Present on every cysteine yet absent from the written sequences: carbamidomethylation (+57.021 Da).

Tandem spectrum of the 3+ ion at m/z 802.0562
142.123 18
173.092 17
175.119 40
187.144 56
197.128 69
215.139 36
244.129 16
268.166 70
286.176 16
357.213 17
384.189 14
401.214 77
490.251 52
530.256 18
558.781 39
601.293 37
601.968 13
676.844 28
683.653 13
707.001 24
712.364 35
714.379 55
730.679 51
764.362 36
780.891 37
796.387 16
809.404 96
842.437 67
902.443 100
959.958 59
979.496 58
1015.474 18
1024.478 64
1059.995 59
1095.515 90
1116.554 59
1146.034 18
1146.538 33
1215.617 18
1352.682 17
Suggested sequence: LTAAEDWGHAHVHHQLAEPER
Estimated probability: 99%
Elemental formula: C105H154N34O32; Mass error: -0.0 ppm; Intensity explained: 95%; Bond coverage: 18 of 20; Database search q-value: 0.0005; Observed mass: 2403.147 Da; Order not shown by the fragments: D6-W7, P19-E20
Explained peaks: 173.092: internal-TA | 175.119: y1 | 187.144: a2 | 197.128: b2-H2O | 215.139: b2 | 244.129: internal-TAA | 268.166: b3-H2O | 286.176: b3 | 357.213: b4 | 384.189: y3-NH3 | 401.214: y3 | 490.251: y8++ | 530.256: y4 | 558.781: y9++ | 676.844: y11++ | 707.001: y18+++ | 712.364: y12++ | 714.379: y6 | 730.679: y19+++ | 764.362: y20+++ | 780.891: y13++ | 796.387: prec-NH3+++ | 809.404: y14++ | 842.437: y7 | 902.443: b16++ | 959.958: y16++ | 979.496: y8 | 1015.474: y17-H2O++ | 1024.478: y17++ | 1059.995: y18++ | 1095.515: y19++ | 1116.554: y9 | 1146.034: y20++ | 1146.538: y20++ isotope | 1215.617: y10 | 1352.682: y11

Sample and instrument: Digest: trypsin. Acquisition instrument: Orbitrap Fusion.